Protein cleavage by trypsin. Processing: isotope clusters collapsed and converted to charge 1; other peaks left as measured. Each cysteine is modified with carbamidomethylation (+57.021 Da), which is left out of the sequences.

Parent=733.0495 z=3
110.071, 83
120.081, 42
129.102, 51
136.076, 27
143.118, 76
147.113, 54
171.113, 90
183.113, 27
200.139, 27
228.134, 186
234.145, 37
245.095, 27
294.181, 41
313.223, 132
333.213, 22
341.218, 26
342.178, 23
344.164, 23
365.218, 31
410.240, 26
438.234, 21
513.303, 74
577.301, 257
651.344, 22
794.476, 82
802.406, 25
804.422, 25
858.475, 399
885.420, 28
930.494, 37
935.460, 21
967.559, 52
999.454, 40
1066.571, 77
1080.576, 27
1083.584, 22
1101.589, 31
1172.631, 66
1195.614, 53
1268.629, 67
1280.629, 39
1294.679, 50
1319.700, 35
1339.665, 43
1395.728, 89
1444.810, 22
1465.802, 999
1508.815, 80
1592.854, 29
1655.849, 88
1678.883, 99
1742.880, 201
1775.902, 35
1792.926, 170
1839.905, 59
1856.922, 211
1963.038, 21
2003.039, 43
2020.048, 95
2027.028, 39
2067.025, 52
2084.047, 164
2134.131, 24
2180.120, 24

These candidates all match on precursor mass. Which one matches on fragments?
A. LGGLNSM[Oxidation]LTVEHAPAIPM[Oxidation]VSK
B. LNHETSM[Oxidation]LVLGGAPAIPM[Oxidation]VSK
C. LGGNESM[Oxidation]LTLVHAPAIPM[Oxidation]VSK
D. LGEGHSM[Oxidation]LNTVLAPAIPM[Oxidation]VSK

LGGLNSM[Oxidation]LTVEHAPAIPM[Oxidation]VSK, listed as A.

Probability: 99%
Labelled peaks: imm(H) 110.071, y_1-H2O 129.102, a_2 143.118, y_1 147.113, b_2 171.113, a_3 200.139, b_3 228.134, y_2 234.145, internal PM[Oxidation] 245.095, a_4 313.223, y_3 333.213, b_4 341.218, internal GGLN 342.178, internal PM[Oxidation]V 344.164, b_5-NH3 438.234, y_5-CH4SO 513.303, y_5 577.301, y_8-CH4SO 794.476, b_8 802.406, y_8 858.475, y_10 1066.571, y_11 1195.614, b_12 1268.629, y_12 1294.679, b_13 1339.665, y_13 1395.728, y_14-CH4SO 1444.810, y_14 1508.815, y_15 1655.849, y_16-CH4SO 1678.883, y_16 1742.880, y_17-CH4SO 1792.926, y_17-NH3 1839.905, y_17 1856.922, y_19-CH4SO 1963.038, y_20-CH4SO 2020.048, y_19 2027.028, y_20-NH3 2067.025, y_20 2084.047